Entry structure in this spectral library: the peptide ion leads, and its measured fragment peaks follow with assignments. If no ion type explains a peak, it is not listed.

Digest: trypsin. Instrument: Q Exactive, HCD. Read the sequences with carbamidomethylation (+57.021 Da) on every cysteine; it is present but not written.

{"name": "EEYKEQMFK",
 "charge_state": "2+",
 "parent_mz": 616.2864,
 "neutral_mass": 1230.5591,
 "x": [129.102, 136.076, 147.113, 120.081, 130.086, 231.098, 294.181, 102.055, 607.281, 259.093, 104.053, 487.245, 241.082, 682.323, 101.071, 810.419, 425.222, 405.714, 542.759, 276.170, 553.280, 536.254],
 "RelativeIntensity": [100.00, 54.64, 43.68, 34.57, 31.98, 20.20, 17.79, 13.96, 12.82, 12.40, 12.32, 11.52, 11.28, 10.38, 7.00, 6.27, 4.59, 4.13, 3.41, 3.23, 3.22, 3.13],
 "ion": ["y1-H2O", "immonium Y", "y1", "immonium F", "y1-NH3", "a2", "y2", "a1", "p-H2O++", "b2", "immonium M", "y7++", "b2-H2O", "y5", "immonium Q", "y6", "y3", "y6++", "y8-H2O++", "y2-H2O", "y4", "y4-NH3"]}
How sure: near certain

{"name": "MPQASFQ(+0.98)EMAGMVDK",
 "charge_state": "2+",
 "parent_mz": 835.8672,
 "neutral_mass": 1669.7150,
 "x": [226.119, 262.140, 297.156, 357.159, 549.271, 361.208, 147.113, 1243.536, 620.307, 1314.574, 129.102, 201.106, 770.346, 428.196, 120.081, 751.349, 880.390, 198.124, 130.086, 229.101, 492.249, 1009.437, 1156.505, 761.834, 384.189, 200.103, 339.148, 260.106, 244.129, 991.425, 712.815, 211.090, 400.201, 1425.603, 172.108, 920.384, 259.093, 277.119, 761.337, 245.114, 1442.631, 515.228, 189.069, 288.136, 340.133, 389.149, 862.378, 406.161, 364.151],
 "RelativeIntensity": [100.00, 59.47, 58.45, 46.95, 45.43, 33.01, 32.18, 31.13, 30.49, 30.20, 29.47, 28.88, 28.83, 24.63, 22.97, 19.48, 18.70, 18.41, 17.82, 16.04, 15.42, 14.95, 13.75, 12.87, 12.08, 11.55, 11.02, 10.40, 9.81, 9.00, 8.87, 8.71, 8.65, 7.86, 6.61, 6.55, 6.44, 6.16, 5.63, 5.58, 5.08, 5.04, 4.83, 4.82, 4.79, 4.67, 4.67, 4.51, 4.42],
 "ion": ["int. PQ", "y2", "int. PQA", "b3", "y5", "y3", "y1", "y11", "y6", "y12", "y1-H2O", "a2", "y14++", "b4", "immonium F", "y7", "y8", "int. PQ-CO", "y1-NH3", "b2", "y4", "y9", "y10", "y14-NH3++", "int. PQAS", "int. QA", "b3-H2O", "int. MAG", "y2-H2O", "y9-H2O", "y13-H2O++", "b2-H2O", "a4", "y13-NH3", "int. QA-CO", "b8", "int. Q(+0.98)E", "int. FQ(+0.98)", "y14-H2O++", "y2-NH3", "y13", "b5", "int. GM", "int. GMV", "b3-NH3", "int. EMAG", "y8-H2O", "int. FQ(+0.98)E", "int. SFQ(+0.98)"]}
How sure: near certain

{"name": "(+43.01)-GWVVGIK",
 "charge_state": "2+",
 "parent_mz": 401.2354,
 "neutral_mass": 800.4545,
 "x": [159.092, 147.113, 86.097, 72.082, 101.035, 317.218, 129.102, 515.356, 416.287, 256.166, 130.086, 287.114, 84.081, 342.708, 143.118, 171.149, 199.144, 260.197, 73.040, 258.160, 386.182, 242.187, 369.249, 171.113, 351.220, 286.155, 259.118, 157.097],
 "RelativeIntensity": [100.00, 55.57, 49.83, 40.75, 33.62, 33.52, 30.96, 30.37, 27.66, 22.47, 22.20, 21.36, 17.37, 15.31, 13.68, 8.42, 7.96, 7.62, 7.51, 5.48, 4.81, 1.82, 1.64, 1.60, 1.57, 1.53, 1.30, 1.17],
 "ion": ["immonium W", "y1", "immonium L/I", "immonium V", "b1", "y3", "y1-H2O", "y5", "y4", "int. VVG", "y1-NH3", "b2", "immonium K-NH3", "y6-NH3++", "int. GI-CO", "int. VV-CO", "int. VV", "y2", "a1", "int. WV-CO", "b3", "y2-H2O", "int. VVGI", "int. GI", "y6++", "int. WV", "a2", "int. VG"]}
How sure: very likely